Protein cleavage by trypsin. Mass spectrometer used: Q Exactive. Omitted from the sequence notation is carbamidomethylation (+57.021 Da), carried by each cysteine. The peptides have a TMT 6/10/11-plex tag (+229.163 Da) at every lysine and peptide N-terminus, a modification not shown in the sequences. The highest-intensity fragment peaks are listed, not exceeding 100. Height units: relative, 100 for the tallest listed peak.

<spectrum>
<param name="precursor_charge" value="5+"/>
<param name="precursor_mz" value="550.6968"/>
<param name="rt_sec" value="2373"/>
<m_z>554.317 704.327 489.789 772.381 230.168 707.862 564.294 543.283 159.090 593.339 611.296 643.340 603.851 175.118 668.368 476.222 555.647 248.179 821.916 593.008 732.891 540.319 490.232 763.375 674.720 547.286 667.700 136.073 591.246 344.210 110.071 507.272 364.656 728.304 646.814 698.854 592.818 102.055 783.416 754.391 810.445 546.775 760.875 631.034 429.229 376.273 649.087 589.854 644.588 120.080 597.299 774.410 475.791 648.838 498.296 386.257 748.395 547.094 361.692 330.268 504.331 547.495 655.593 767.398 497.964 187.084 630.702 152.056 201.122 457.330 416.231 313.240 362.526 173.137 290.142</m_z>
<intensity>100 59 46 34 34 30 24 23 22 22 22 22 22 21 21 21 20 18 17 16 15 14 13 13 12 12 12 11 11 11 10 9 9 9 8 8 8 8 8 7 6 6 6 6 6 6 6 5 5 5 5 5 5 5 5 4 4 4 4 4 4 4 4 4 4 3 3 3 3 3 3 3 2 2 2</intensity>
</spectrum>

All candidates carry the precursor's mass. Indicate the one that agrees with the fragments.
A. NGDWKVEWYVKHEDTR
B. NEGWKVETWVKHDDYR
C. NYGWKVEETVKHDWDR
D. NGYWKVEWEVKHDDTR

The answer is C, NYGWKVEETVKHDWDR. Looking at matched b and y ions, we get 3 for A, 2 for B, 24 for C and 9 for D.

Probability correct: 0.99
Identified fragments: 175.118 -> y(1) | 290.142 -> y(2) | 476.222 -> y(3) | 591.246 -> y(4) | 728.304 -> y(5) | 364.656 -> y(5)^2 | 543.283 -> y(6)^2 | 362.526 -> y(6)^3 | 592.818 -> y(7)^2 | 643.340 -> y(8)^2 | 429.229 -> y(8)^3 | 707.862 -> y(9)^2 | 772.381 -> y(10)^2 | 821.916 -> y(11)^2 | 748.395 -> y(14)^3 | 344.210 -> b(1) | 507.272 -> b(2) | 564.294 -> b(3) | 554.317 -> b(5)^2 | 603.851 -> b(6)^2 | 668.368 -> b(7)^2 | 732.891 -> b(8)^2 | 783.416 -> b(9)^2 | 674.720 -> b(11)^3 | 698.854 -> y(9)-H2O^2 | 763.375 -> y(10)-H2O^2 | 774.410 -> b(9)-H2O^2 | 547.094 -> p-H2O^5 | 547.286 -> p-NH3^5 | 201.122 -> TV internal | 457.330 -> KV internal | 102.055 -> Imm-E | 110.071 -> Imm-H | 136.073 -> Imm-Y | 159.090 -> Imm-W | 230.168 -> cleaved tag